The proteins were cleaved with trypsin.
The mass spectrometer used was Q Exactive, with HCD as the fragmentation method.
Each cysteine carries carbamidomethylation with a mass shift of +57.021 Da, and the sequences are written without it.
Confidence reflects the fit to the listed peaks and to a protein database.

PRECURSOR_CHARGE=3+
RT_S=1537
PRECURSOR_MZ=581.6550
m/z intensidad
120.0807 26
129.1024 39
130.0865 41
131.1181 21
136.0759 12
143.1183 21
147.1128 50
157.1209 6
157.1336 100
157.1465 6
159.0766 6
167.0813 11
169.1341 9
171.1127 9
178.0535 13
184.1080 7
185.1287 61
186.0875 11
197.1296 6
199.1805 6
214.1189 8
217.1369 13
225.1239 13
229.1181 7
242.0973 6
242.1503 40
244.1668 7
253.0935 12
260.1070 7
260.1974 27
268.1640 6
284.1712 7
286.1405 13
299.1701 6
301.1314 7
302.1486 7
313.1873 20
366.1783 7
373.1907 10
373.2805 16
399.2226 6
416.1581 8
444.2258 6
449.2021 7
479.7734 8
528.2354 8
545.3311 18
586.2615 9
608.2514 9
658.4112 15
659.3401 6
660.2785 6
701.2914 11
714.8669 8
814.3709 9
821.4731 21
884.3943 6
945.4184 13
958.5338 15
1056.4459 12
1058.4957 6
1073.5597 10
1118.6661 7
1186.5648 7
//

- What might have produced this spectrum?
  LALQMIDHYLGDILK
Chance of being right: 0.99

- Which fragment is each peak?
  129.1024 (y1-H2O) | 130.0865 (y1-NH3) | 136.0759 (Imm-Y) | 143.1183 (int. LG-CO) | 147.1128 (y1) | 157.1336 (a2) | 171.1127 (int. LG) | 185.1287 (b2) | 229.1181 (int. ID) | 242.1503 (int. LQ) | 253.0935 (int. DH) | 260.1070 (int. QM) | 260.1974 (y2) | 286.1405 (int. LGD) | 301.1314 (int. HY) | 313.1873 (int. ALQ) | 366.1783 (int. IDH) | 373.1907 (int. LQM) | 373.2805 (y3) | 399.2226 (int. LGDI) | 416.1581 (int. DHY) | 444.2258 (int. ALQM) | 449.2021 (int. YLGD) | 479.7734 (y8^2) | 545.3311 (y5) | 658.4112 (y6) | 659.3401 (y11^2) | 714.8669 (y12-NH3^2) | 821.4731 (y7) | 958.5338 (y8) | 1073.5597 (y9)

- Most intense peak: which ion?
  m/z 157.1336 is assigned as a2, that is, the first 2 residues (LA), charge 1+, minus CO.

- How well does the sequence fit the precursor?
  With a calculated m/z of 581.6552, the error comes to -0.3 ppm.

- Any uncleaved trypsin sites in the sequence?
  No, none.

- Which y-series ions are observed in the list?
  y1, y2, y3, y5, y6, y7, y8, y9 and y11.